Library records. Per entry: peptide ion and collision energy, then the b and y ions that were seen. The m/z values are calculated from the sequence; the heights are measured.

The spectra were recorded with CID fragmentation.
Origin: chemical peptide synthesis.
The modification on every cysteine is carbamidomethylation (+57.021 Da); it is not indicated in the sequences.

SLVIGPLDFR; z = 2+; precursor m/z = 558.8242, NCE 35
mz: 704.373, int: 1.00 (y6)
mz: 817.457, int: 0.64 (y7)
mz: 647.351, int: 0.61 (y5)
mz: 458.766, int: 0.52 (y8²⁺)
mz: 300.192, int: 0.47 (b3)
mz: 413.276, int: 0.39 (b4)
mz: 470.297, int: 0.35 (b5)
mz: 916.525, int: 0.16 (y8)
mz: 201.123, int: 0.16 (b2)
mz: 409.232, int: 0.10 (y7²⁺)
mz: 322.187, int: 0.03 (y2)
mz: 795.461, int: 0.03 (b8)
mz: 550.298, int: 0.03 (y4)
mz: 437.214, int: 0.03 (y3)
mz: 680.434, int: 0.02 (b7)
mz: 324.179, int: 0.01 (y5²⁺)
mz: 515.308, int: 0.01 (y9²⁺)
mz: 352.690, int: 0.01 (y6²⁺)
mz: 942.529, int: 0.01 (b9)
mz: 175.119, int: 0.01 (y1)
mz: 567.350, int: 0.01 (b6)

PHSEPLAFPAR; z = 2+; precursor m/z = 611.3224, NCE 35
mz: 987.526, int: 1.00 (y9)
mz: 771.451, int: 0.86 (y7)
mz: 235.119, int: 0.67 (b2)
mz: 562.796, int: 0.39 (y10²⁺)
mz: 451.194, int: 0.29 (b4)
mz: 900.494, int: 0.20 (y8)
mz: 490.277, int: 0.17 (y4)
mz: 879.436, int: 0.15 (b8)
mz: 343.209, int: 0.14 (y3)
mz: 561.314, int: 0.11 (y5)
mz: 732.367, int: 0.10 (b7)
mz: 524.267, int: 0.05 (b10²⁺)
mz: 1047.526, int: 0.04 (b10)
mz: 548.246, int: 0.04 (b5)
mz: 322.151, int: 0.04 (b3)
mz: 494.267, int: 0.04 (y9²⁺)
mz: 674.398, int: 0.04 (y6)
mz: 661.330, int: 0.03 (b6)
mz: 175.119, int: 0.03 (y1)
mz: 440.222, int: 0.02 (b8²⁺)
mz: 246.156, int: 0.02 (y2)
mz: 331.169, int: 0.02 (b6²⁺)
mz: 976.489, int: 0.01 (b9)
mz: 386.229, int: 0.01 (y7²⁺)
mz: 1124.585, int: 0.01 (y10)
mz: 281.161, int: 0.01 (y5²⁺)

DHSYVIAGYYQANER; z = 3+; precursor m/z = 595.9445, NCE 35
mz: 489.242, int: 1.00 (y4)
mz: 585.267, int: 0.84 (b10²⁺)
mz: 617.300, int: 0.72 (y5)
mz: 780.363, int: 0.67 (y6)
mz: 649.296, int: 0.62 (b11²⁺)
mz: 1006.463, int: 0.55 (b9)
mz: 503.735, int: 0.53 (b9²⁺)
mz: 390.685, int: 0.52 (y6²⁺)
mz: 843.400, int: 0.44 (b8)
mz: 418.204, int: 0.43 (y3)
mz: 684.815, int: 0.43 (b12²⁺)
mz: 500.728, int: 0.36 (y8²⁺)
mz: 472.217, int: 0.35 (y7²⁺)
mz: 786.378, int: 0.34 (b7)
mz: 715.341, int: 0.28 (b6)
mz: 806.357, int: 0.25 (b14²⁺)
mz: 536.246, int: 0.19 (y9²⁺)
mz: 741.836, int: 0.15 (b13²⁺)
mz: 393.693, int: 0.15 (b7²⁺)
mz: 943.427, int: 0.13 (y7)
mz: 1000.448, int: 0.13 (y8)
mz: 422.203, int: 0.11 (b8²⁺)
mz: 309.154, int: 0.09 (y5²⁺)
mz: 1169.526, int: 0.09 (b10)
mz: 304.162, int: 0.08 (y2)
mz: 602.257, int: 0.08 (b5)
mz: 503.188, int: 0.06 (b4)
mz: 767.370, int: 0.04 (y13²⁺)
mz: 1071.485, int: 0.04 (y9)
mz: 175.119, int: 0.03 (y1)
mz: 642.323, int: 0.03 (y11²⁺)
mz: 358.174, int: 0.03 (b6²⁺)
mz: 253.093, int: 0.03 (b2)
mz: 723.854, int: 0.02 (y12²⁺)
mz: 252.098, int: 0.01 (b4²⁺)
mz: 245.124, int: 0.01 (y4²⁺)
mz: 340.125, int: 0.01 (b3)
mz: 1184.569, int: 0.01 (y10)

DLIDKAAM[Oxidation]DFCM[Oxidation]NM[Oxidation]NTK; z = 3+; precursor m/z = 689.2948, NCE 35
mz: 919.383, int: 1.00 (y15²⁺)
mz: 960.386, int: 0.38 (b16²⁺)
mz: 930.348, int: 0.36 (y7)
mz: 862.841, int: 0.35 (y14²⁺)
mz: 770.317, int: 0.29 (y6)
mz: 909.862, int: 0.25 (b15²⁺)
mz: 623.282, int: 0.22 (y5)
mz: 989.461, int: 0.22 (b9)
mz: 852.840, int: 0.21 (b14²⁺)
mz: 648.784, int: 0.17 (b11²⁺)
mz: 465.678, int: 0.16 (y7²⁺)
mz: 568.768, int: 0.13 (b10²⁺)
mz: 229.118, int: 0.12 (b2)
mz: 1136.529, int: 0.12 (b10)
mz: 596.725, int: 0.12 (y9²⁺)
mz: 727.398, int: 0.12 (b7)
mz: 874.434, int: 0.11 (b8)
mz: 457.229, int: 0.10 (b4)
mz: 670.243, int: 0.10 (y10²⁺)
mz: 495.234, int: 0.09 (b9²⁺)
mz: 779.323, int: 0.09 (b13²⁺)
mz: 805.328, int: 0.09 (y13²⁺)
mz: 362.203, int: 0.09 (y3)
mz: 722.301, int: 0.09 (b12²⁺)
mz: 539.212, int: 0.08 (y8²⁺)
mz: 741.280, int: 0.08 (y12²⁺)
mz: 342.202, int: 0.07 (b3)
mz: 509.239, int: 0.07 (y4)
mz: 1077.416, int: 0.06 (y8)
mz: 656.361, int: 0.06 (b6)
mz: 585.324, int: 0.05 (b5)
mz: 1192.443, int: 0.03 (y9)
mz: 705.761, int: 0.03 (y11²⁺)
mz: 248.160, int: 0.03 (y2)
mz: 385.662, int: 0.02 (y6²⁺)
mz: 1296.560, int: 0.01 (b11)
mz: 312.145, int: 0.01 (y5²⁺)
mz: 437.721, int: 0.01 (b8²⁺)
mz: 975.925, int: 0.01 (y16²⁺)
mz: 293.166, int: 0.01 (b5²⁺)
mz: 1443.595, int: 0.01 (b12)
mz: 364.203, int: 0.01 (b7²⁺)
mz: 255.123, int: 0.01 (y4²⁺)
mz: 1410.516, int: 0.01 (y11)

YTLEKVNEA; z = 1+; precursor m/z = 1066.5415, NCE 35
mz: 977.494, int: 1.00 (b8)
mz: 734.408, int: 0.70 (b6)
mz: 848.451, int: 0.28 (b7)
mz: 507.245, int: 0.17 (b4)
mz: 635.340, int: 0.16 (b5)
mz: 560.304, int: 0.14 (y5)
mz: 802.430, int: 0.13 (y7)
mz: 689.346, int: 0.04 (y6)
mz: 903.478, int: 0.03 (y8)